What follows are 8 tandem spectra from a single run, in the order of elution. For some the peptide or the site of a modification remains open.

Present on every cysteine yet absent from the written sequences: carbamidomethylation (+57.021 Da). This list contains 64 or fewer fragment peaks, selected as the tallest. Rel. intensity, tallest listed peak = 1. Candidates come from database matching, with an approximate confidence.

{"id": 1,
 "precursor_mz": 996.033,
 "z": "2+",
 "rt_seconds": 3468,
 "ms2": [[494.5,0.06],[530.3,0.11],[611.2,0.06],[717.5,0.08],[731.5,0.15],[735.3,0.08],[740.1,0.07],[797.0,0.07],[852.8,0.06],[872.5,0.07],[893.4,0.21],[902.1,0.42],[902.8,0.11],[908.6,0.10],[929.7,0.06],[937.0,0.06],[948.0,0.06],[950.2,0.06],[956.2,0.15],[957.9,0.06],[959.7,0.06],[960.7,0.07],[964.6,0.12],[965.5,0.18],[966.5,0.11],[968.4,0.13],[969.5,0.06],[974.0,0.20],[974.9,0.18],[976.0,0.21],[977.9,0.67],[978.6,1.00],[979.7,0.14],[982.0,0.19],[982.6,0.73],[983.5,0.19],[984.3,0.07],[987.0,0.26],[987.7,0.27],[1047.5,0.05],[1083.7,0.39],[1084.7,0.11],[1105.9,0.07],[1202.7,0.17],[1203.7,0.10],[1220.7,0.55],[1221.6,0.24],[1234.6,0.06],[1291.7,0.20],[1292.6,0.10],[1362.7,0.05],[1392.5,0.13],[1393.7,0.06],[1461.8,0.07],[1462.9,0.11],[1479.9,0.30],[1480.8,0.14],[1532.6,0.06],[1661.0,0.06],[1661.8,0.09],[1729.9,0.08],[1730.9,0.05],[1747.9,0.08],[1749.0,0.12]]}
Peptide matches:
1. TSPIISTAHTPQQVAQSPK, 0.99
Peak annotations:
982.6  y9
1220.7  y11
902.1  y17(2+)
1083.7  y10
1479.9  y14
987.0  precursor-H2O(2+)
1221.6  y11+i
1291.7  y12
983.5  y9+i
965.5  y9-NH3
1202.7  y11-H2O
731.5  b14(2+) or y14-H2O(2+)
1480.8  y14+i
964.6  y9-H2O
1084.7  y10+i
966.5  y9-NH3+i
1462.9  y14-NH3
530.3  y5
908.6  b9
1292.6  y12+i
1747.9  b17
1729.9  b17-H2O
797.0  y15(2+)
1661.0  b16
494.5  b5-H2O
1234.6  b12
1362.7  b13

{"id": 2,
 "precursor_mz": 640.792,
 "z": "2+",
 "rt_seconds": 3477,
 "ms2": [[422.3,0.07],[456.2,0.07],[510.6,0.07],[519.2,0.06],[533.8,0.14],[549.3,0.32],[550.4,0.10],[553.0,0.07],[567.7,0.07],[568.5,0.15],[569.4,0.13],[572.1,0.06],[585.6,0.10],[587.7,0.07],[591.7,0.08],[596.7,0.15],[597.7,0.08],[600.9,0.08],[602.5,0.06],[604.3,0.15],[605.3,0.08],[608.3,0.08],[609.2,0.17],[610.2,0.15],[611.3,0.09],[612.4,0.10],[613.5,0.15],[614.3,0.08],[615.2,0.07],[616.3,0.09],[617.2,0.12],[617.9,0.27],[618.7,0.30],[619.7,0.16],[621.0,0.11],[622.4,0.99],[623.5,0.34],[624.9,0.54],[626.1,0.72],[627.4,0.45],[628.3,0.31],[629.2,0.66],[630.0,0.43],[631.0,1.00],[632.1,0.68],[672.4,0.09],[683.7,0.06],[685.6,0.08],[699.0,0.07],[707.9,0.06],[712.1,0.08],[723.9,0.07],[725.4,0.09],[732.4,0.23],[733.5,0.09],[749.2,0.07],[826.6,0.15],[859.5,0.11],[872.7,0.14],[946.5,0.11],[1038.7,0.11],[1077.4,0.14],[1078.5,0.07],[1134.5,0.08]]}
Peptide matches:
1. RYNDFYSMGK, 0.90
Peak annotations:
549.3  b4
732.4  y6
1077.4  b8
859.5  b6
946.5  b7
550.4  b4+i
733.5  y6+i
1134.5  b9
422.3  y4
1078.5  b8+i

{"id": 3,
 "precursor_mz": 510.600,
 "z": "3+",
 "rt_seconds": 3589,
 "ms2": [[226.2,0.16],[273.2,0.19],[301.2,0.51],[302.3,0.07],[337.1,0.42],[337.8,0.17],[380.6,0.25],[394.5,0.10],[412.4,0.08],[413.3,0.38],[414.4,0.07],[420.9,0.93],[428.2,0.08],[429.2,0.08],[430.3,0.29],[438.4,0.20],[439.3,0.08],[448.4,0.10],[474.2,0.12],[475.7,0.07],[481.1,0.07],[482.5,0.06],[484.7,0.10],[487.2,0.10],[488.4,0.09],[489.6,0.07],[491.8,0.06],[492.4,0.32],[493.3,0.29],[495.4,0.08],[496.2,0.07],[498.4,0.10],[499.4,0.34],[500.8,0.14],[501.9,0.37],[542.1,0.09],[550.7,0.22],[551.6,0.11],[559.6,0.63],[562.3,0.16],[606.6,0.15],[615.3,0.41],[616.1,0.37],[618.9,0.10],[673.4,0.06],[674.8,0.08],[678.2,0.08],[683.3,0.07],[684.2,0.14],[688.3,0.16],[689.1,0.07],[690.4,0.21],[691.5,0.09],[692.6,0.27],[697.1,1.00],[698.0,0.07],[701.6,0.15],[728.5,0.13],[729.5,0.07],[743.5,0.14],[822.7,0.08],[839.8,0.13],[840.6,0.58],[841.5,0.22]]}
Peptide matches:
1. YLQSESMRQIFK, 0.90
Peak annotations:
492.4  b4
692.6  b11(2+)
690.4  b6-H2O
562.3  b9(2+)
684.2  y11(2+)
474.2  b4-H2O
498.4  b8(2+)
822.7  y6
673.4  y5-H2O

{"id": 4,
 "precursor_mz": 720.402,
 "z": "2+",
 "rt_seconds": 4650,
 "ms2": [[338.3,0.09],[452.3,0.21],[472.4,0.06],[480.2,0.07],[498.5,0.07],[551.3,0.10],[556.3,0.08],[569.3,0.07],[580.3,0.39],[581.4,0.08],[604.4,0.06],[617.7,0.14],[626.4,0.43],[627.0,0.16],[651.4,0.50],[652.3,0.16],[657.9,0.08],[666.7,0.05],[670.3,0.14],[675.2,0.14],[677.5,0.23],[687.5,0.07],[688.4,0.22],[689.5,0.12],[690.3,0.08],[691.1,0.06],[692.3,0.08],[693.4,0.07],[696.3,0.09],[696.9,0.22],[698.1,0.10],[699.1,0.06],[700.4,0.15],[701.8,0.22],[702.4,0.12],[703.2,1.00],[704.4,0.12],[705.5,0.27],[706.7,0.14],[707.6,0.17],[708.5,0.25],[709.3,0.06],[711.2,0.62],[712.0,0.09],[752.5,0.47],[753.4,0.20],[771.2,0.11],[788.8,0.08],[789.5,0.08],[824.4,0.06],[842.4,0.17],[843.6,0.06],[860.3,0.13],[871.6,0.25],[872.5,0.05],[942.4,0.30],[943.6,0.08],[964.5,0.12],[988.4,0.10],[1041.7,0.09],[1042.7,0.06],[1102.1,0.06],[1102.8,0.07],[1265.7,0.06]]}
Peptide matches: none found

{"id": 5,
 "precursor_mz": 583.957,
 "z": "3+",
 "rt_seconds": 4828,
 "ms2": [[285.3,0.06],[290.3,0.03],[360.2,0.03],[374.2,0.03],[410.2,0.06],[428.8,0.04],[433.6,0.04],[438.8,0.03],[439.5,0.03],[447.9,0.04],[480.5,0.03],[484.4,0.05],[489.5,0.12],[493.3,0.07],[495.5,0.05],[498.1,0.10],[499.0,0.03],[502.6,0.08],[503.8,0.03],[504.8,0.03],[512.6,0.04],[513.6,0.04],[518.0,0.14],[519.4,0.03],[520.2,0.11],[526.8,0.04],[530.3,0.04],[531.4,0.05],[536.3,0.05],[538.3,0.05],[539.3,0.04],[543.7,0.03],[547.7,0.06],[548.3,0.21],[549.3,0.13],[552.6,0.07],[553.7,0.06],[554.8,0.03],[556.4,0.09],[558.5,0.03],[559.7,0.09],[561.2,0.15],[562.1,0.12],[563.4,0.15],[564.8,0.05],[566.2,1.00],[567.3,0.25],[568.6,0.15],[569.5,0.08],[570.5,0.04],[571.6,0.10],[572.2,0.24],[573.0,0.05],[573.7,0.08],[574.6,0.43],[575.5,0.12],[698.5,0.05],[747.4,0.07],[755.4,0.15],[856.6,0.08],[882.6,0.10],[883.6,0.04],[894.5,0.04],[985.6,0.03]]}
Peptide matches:
1. FFPPGSGSKESFFTSK, 0.90
Peak annotations:
561.2  b11(2+)
518.0  b10(2+)
559.7  y10(2+)
374.2  b3-H2O

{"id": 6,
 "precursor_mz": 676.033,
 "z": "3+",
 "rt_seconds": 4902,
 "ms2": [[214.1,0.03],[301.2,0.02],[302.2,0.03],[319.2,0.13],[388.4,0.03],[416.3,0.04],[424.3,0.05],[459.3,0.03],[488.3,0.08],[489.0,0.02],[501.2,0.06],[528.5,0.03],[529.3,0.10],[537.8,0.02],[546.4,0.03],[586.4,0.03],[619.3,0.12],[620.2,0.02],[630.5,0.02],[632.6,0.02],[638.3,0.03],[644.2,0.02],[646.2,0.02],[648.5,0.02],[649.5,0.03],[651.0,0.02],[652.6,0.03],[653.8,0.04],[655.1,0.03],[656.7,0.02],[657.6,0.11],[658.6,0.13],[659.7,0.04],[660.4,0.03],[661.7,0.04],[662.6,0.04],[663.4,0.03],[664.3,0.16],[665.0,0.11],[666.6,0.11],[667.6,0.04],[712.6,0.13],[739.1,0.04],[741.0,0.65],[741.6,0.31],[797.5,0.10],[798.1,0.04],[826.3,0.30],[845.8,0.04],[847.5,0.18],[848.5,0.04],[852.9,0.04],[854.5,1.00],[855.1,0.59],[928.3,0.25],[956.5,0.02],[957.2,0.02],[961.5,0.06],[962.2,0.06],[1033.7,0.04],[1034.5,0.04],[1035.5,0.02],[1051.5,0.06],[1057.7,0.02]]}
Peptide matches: no peptide assigned

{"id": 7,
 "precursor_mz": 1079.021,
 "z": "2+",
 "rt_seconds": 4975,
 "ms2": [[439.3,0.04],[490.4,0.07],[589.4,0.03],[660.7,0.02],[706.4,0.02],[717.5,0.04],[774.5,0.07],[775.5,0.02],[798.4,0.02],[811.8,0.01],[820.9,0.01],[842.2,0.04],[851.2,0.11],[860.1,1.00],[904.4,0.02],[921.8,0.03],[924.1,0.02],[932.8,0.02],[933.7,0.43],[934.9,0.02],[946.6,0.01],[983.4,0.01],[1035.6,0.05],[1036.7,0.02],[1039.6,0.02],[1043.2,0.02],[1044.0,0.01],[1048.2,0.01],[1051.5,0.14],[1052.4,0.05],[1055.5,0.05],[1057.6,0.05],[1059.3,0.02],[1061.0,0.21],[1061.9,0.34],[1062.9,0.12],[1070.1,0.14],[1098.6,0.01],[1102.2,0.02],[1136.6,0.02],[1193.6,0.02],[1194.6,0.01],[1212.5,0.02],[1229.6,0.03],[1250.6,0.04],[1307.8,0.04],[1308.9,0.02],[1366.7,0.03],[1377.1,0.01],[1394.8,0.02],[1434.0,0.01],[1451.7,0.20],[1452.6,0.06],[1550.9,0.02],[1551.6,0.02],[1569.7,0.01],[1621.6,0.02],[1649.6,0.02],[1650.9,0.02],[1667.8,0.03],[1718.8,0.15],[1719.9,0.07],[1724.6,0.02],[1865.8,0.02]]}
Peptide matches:
1. QYFPGIGSGGGTNFGGAVGTANK, 0.99
Peak annotations:
860.1  y20(2+)
933.7  y21(2+)
1451.7  y17
1718.8  y20
1070.1  precursor-H2O(2+)
851.2  y20-H2O(2+)
490.4  y5
774.5  y9
1719.9  y20+i
1452.6  y17+i
1035.6  y11
439.3  b3
1307.8  y15
1250.6  y14
717.5  y8
921.8  y10
589.4  y6
1366.7  b14-NH3
1667.8  b18
775.5  y9+i
660.7  y7
1193.6  y13
1394.8  y16
1308.9  y15+i
1036.7  y11+i
1194.6  y13+i

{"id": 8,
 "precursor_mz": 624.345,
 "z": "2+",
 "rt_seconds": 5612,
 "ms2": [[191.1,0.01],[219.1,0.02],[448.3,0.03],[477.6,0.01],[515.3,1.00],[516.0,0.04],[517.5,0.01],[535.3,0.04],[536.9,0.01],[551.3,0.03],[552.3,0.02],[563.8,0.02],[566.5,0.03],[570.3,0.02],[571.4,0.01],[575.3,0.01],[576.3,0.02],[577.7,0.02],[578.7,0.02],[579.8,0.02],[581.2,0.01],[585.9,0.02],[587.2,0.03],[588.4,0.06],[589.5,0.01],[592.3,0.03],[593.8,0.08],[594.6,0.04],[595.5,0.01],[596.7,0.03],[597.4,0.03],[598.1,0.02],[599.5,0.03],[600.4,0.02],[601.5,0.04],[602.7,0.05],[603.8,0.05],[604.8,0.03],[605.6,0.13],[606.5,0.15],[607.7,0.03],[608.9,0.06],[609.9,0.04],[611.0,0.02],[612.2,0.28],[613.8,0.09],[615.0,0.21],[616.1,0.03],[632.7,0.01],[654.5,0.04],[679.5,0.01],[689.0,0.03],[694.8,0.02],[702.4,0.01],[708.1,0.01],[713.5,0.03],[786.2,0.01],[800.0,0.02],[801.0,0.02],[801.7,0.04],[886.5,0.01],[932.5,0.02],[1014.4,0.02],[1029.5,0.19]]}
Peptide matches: unassigned

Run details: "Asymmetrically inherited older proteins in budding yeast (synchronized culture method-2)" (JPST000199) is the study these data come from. The sample under study is from Saccharomyces cerevisiae. Sample details: run type: fraction series; material: daughter cells; time: one synchronized cell cycle from virgin G1 cells; fraction: 21. The proteins had been digested by trypsin. Data were collected on LTQ Orbitrap. Fragment m/z values are accurate only to about 0.5.